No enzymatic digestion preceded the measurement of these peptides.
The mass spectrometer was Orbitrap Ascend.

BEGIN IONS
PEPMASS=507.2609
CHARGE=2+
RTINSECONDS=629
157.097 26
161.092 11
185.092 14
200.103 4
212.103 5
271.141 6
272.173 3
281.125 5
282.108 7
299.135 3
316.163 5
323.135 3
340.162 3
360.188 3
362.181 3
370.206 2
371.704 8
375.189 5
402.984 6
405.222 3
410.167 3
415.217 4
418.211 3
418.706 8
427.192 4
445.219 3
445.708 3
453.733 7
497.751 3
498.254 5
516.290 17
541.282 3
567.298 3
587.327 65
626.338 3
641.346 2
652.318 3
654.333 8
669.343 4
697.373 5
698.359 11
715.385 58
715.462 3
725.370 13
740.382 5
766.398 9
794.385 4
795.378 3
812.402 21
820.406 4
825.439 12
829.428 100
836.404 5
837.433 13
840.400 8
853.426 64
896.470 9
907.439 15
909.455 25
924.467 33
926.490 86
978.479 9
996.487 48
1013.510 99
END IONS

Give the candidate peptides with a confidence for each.
#1 SPNQARAQAA - 99%

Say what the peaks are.
a2	157.097
y2	161.092
b2	185.092
int. QA	200.103
int. PN	212.103
a3	271.141
b3-18	281.125
b3-17	282.108
b3	299.135
int. PNQ	340.162
y4	360.188
b4-17	410.167
y8^2	415.217
b8-18^2	418.211
b8-17^2	418.706
b4	427.192
b9-18^2	453.733
parent-18^2	498.254
y5	516.290
int. PNQAR	567.298
y6	587.327
a6	626.338
b6	654.333
a7	697.373
y7-17	698.359
y7	715.385
b7	725.370
y8-17	812.402
a8	825.439
y8	829.428
b8-17	836.404
b8	853.426
a9	896.470
b9-17	907.439
y9-17	909.455
b9	924.467
y9	926.490
parent	1013.510

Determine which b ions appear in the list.
b2, b3, b4, b6, b7, b8 and b9.

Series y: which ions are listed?
y2, y4, y5, y6, y7, y8 and y9.